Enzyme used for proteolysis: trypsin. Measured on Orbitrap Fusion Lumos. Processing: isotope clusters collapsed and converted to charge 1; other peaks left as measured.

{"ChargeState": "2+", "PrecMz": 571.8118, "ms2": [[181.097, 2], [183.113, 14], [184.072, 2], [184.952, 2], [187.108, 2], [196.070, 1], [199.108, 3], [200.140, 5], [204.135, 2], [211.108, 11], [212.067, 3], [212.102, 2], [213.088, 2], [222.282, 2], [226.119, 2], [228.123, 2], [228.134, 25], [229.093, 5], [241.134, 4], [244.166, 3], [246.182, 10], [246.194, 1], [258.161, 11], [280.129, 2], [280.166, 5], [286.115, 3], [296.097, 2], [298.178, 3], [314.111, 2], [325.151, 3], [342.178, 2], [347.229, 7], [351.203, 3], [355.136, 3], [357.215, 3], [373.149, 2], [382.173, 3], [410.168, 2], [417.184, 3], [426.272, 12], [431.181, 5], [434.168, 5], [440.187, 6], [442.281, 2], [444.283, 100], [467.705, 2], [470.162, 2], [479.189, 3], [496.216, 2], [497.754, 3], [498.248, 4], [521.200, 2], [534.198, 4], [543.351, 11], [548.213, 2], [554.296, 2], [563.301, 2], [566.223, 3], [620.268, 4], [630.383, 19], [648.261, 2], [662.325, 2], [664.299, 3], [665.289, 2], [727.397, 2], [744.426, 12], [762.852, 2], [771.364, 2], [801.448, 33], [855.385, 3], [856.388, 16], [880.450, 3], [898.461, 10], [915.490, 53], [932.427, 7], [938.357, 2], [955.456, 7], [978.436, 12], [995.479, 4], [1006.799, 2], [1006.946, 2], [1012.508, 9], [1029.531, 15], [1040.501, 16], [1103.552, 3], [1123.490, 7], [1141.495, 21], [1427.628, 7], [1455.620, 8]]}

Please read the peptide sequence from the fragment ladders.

The precursor is at m/z 571.8118, its charge is 2+, and its neutral mass is 1141.609 Da.

Stepping through the y ions from the C-terminus, beginning from water plus a proton (19.018):
y2 246.182: +227.164 = possibly K + V
y3 347.229: +101.047 = T
y4 444.283: +97.054 = P
y5 543.351: +99.068 = V
y6 630.383: +87.032 = S
y7 744.426: +114.043 = N
y8 801.448: +57.022 = G
y9 915.490: +114.042 = N
y10 1029.531: +114.041 = N
Final y -> MH+: 113.09 = L/I

b fragments, read from the N-terminus, starting with one proton (1.007):
b2 228.134: +227.127 = possibly A + R, or L/I + N, or Q + V
b3 342.178: +114.044 = N

These singly charged ions give only part of the sequence: LNNGNSVPT<gap 227.164>. Each L may be isoleucine.

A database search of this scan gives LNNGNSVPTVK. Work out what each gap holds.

227.164: VK, 227.163 by calculation
The whole peptide comes to 1141.609 Da, against 1141.609 measured.

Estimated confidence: 99%
Peak assignments: int PT-H2O (181.097), int SV (187.108), int PT (199.108), a2 (200.140), b2-NH3 (211.108), b2 (228.134), int NN (229.093), y2 (246.182), int VPT-H2O (280.166), int NNG (286.115), int VPT (298.178), b3-NH3 (325.151), b3 (342.178), y3 (347.229), int NGNS (373.149), b4-NH3 (382.173), y4-H2O (426.272), y4 (444.283), b5-NH3 (496.216), y5 (543.351), p-NH3²⁺ (563.301), y6 (630.383), y7-NH3 (727.397), y7 (744.426), y8 (801.448), y9-NH3 (898.461), y9 (915.490), y10-NH3 (1012.508), y10 (1029.531)